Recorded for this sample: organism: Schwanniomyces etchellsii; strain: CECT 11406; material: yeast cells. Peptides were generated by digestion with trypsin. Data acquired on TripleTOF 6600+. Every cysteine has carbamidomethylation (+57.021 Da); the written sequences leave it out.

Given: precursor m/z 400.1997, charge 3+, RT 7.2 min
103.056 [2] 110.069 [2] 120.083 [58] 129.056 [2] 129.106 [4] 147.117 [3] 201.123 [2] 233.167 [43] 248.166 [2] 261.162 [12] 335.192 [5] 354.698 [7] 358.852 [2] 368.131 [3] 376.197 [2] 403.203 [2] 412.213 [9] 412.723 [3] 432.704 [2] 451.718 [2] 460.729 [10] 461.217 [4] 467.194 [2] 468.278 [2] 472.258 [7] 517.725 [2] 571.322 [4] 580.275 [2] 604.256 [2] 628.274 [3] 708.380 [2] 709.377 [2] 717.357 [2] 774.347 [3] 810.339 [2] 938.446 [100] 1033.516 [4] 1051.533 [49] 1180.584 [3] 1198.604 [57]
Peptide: FLDDHVHSTK 0.99
Mods: none
Elemental formula: C53H79N15O17
Explained intensity: 75%
Bond coverage: 9 of 9
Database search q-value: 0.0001
Order taken from the database: none
Fragment matches:
ion	m/z
imm. H	110.069
imm. F	120.083
y1	147.117
a2	233.167
y2	248.166
b2	261.162
y3	335.192
y6^2+	354.698
y7-H2O^2+	403.203
y7^2+	412.213
b7^2+	432.704
y8-NH3^2+	461.217
int(DDHV)	467.194
y4	472.258
y5	571.322
b5	628.274
y6	708.380
y8	938.446
y9-H2O	1033.516
y9	1051.533